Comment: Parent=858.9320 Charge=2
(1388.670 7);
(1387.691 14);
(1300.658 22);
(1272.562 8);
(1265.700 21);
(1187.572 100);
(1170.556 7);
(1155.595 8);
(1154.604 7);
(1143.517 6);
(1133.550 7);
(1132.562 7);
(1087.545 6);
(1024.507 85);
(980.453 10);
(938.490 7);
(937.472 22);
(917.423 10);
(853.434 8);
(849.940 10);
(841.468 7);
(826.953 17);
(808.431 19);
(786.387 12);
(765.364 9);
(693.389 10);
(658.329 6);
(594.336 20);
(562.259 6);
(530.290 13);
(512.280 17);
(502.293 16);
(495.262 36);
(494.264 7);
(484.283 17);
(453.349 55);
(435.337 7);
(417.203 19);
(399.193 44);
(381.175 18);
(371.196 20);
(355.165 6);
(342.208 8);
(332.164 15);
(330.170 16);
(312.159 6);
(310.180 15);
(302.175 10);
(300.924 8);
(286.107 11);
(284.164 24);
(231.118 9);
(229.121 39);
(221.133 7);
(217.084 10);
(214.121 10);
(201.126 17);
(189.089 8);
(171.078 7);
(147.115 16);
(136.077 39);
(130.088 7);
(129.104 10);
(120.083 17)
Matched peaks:
129.10 → y1-H2O
130.09 → y1-NH3
136.08 → imm. Y
147.12 → y1
171.08 → int(TS-H2O)
189.09 → int(TS)
201.13 → a2
214.12 → int(VN)
217.08 → int(DT)
229.12 → b2
302.18 → a3
310.18 → y2
312.16 → b3-H2O
330.17 → b3
399.19 → b4-H2O
417.20 → b4
495.26 → y4
502.29 → a5
512.28 → b5-H2O
530.29 → b5
594.34 → y5
808.43 → y7
937.47 → y8
1024.51 → y9
1170.56 → y10-NH3
1187.57 → y10
1300.66 → y11
1387.69 → y12
Peptide call: LDTSLYSEDVVNAYK
Estimated probability: 0.99
Mods: none; Monoisotopic mass: 1715.8254 Da; Cleavages seen: 11 of 14; Neutral mass: 1715.849 Da; Stretches of unproven order: L1-D2, D9-V10, N12-A13

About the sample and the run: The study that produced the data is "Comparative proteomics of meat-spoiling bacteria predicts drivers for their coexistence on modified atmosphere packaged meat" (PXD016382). Digestion: trypsin. For these measurements the instrument was Q Exactive HF-X and fragmentation was done by HCD.